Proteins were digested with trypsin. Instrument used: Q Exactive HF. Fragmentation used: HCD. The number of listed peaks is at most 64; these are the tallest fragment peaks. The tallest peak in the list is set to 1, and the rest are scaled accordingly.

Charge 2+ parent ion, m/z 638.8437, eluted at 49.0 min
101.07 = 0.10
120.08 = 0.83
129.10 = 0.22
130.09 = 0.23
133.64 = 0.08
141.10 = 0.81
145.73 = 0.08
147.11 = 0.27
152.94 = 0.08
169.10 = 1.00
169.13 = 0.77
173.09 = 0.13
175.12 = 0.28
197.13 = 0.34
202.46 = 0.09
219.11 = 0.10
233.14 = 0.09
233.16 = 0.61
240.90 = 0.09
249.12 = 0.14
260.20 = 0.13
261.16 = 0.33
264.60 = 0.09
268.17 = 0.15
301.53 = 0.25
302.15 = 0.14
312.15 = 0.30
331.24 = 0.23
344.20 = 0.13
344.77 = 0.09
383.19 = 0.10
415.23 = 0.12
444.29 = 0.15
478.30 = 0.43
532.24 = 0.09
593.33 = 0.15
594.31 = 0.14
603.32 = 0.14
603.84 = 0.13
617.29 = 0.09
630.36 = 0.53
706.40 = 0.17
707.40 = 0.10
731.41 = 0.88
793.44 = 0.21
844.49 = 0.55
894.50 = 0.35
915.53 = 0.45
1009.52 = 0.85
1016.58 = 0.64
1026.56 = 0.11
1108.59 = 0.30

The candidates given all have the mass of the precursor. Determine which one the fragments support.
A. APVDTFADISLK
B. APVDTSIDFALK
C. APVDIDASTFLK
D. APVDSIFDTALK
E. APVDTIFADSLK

Pick B, APVDTSIDFALK.

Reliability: 99%
Peak assignments: 147.11 (y1), 260.20 (y2), 331.24 (y3), 478.30 (y4), 593.33 (y5), 706.40 (y6), 793.44 (y7), 894.50 (y8), 1009.52 (y9), 1108.59 (y10), 603.32 (y11^2), 169.10 (b2), 268.17 (b3), 383.19 (b4), 129.10 (y1-H2O), 130.09 (y1-NH3), 594.31 (y11-H2O^2), 141.10 (a2), 169.13 (int(PV-CO)), 197.13 (int(PV)), 219.11 (int(FA)), 312.15 (int(PVD)), 120.08 (immonium F)
Likely also present: IFTALTGEVAVR, charge 2, m/z 638.87; its peaks: 175.12 (y1), 261.16 (b2), 444.29 (y4), 630.36 (y6), 731.41 (y7), 844.49 (y8), 1016.58 (y10)